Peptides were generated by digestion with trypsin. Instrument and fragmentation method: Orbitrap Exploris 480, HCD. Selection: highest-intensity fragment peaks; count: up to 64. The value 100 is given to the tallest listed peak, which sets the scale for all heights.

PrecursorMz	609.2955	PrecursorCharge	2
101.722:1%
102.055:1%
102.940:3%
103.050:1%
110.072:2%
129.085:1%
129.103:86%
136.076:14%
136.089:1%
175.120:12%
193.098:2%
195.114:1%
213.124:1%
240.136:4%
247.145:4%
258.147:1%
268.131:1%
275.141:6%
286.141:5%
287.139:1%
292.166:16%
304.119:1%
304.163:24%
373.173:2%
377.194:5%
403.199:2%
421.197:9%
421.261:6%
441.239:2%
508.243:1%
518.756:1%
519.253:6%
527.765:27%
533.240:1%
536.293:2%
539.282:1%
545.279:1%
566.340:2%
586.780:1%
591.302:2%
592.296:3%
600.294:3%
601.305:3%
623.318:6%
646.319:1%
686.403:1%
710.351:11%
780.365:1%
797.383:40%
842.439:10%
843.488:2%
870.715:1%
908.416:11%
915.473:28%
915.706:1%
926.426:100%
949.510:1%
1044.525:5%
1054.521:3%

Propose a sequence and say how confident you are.
YKESSSDFVR 0.99

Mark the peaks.
102.055 (E immonium) | 136.076 (Y immonium) | 175.120 (y1) | 240.136 (int KE-H2O) | 247.145 (int FV) | 258.147 (int KE) | 275.141 (b2-NH3) | 292.166 (b2) | 403.199 (b3-H2O) | 421.261 (y3) | 508.243 (b4) | 518.756 (y9-H2O^2) | 527.765 (y9^2) | 600.294 (p-H2O^2) | 623.318 (y5) | 710.351 (y6) | 797.383 (y7) | 908.416 (y8-H2O) | 926.426 (y8) | 1054.521 (y9)
Another precursor seems to contribute: GYRPVINDER/2 at m/z 609.82, with 304.163 (y2) | 377.194 (b3) | 646.319 (y5) | 686.403 (b6) | 842.439 (y7) | 915.473 (b8)